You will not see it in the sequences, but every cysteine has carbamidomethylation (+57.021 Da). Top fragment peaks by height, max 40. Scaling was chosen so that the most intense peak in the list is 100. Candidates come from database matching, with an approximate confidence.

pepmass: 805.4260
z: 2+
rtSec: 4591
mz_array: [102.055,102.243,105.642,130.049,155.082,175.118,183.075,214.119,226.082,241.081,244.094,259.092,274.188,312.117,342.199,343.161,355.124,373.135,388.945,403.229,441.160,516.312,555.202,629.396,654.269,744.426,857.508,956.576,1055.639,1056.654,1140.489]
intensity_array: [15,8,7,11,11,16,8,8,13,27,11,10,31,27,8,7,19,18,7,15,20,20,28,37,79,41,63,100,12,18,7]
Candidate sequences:
1. (-17.03)-QAEENVVIDILEVR - 99%
Theoretical neutral mass: 1608.8359 Da
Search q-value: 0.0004
Ion assignments: imm E = 102.06; a_2 = 155.08; y_1 = 175.12; b_2 = 183.08; NV internal = 214.12; EN-H2O internal = 226.08; EE-H2O internal = 241.08; EN internal = 244.09; EE internal = 259.09; y_2 = 274.19; b_3 = 312.12; IDI internal = 342.20; ENV internal = 343.16; EEN-H2O internal = 355.12; EEN internal = 373.14; y_3 = 403.23; b_4 = 441.16; y_4 = 516.31; b_5 = 555.20; y_5 = 629.40; b_6 = 654.27; y_6 = 744.43; y_7 = 857.51; y_8 = 956.58; y_9 = 1055.64

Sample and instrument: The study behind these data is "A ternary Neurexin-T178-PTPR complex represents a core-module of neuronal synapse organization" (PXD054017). The study's record names Mus musculus and Rattus norvegicus. The enzyme used for digestion was trypsin.